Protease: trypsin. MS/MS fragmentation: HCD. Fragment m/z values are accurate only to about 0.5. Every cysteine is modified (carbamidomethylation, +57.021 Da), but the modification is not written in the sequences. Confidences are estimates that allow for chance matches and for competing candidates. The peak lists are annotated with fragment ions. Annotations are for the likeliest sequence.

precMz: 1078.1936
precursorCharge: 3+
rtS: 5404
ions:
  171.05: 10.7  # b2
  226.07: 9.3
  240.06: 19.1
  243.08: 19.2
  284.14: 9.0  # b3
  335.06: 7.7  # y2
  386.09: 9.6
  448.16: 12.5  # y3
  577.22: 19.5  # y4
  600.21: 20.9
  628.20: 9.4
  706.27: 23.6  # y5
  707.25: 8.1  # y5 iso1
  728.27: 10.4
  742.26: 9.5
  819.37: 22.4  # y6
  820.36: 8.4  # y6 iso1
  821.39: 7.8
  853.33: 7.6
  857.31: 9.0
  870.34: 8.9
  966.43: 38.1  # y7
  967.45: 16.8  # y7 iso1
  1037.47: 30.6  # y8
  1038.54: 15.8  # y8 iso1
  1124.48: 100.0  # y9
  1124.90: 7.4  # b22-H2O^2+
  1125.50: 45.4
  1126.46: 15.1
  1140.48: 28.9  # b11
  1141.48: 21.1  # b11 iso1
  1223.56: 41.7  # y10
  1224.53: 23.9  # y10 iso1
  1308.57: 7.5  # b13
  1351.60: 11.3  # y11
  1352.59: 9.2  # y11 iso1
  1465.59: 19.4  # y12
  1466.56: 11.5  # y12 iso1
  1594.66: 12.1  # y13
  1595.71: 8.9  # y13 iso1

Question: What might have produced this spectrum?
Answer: AVIEKPTGSEQPAGCLENQVSAFLEEICR [0.99]

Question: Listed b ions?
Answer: b2, b3, b11 and b13.

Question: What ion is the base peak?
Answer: That's y9 at m/z 1124.48, in other words the last 9 residues (SAFLEEICR), charge 1+.

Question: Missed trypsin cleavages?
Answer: None.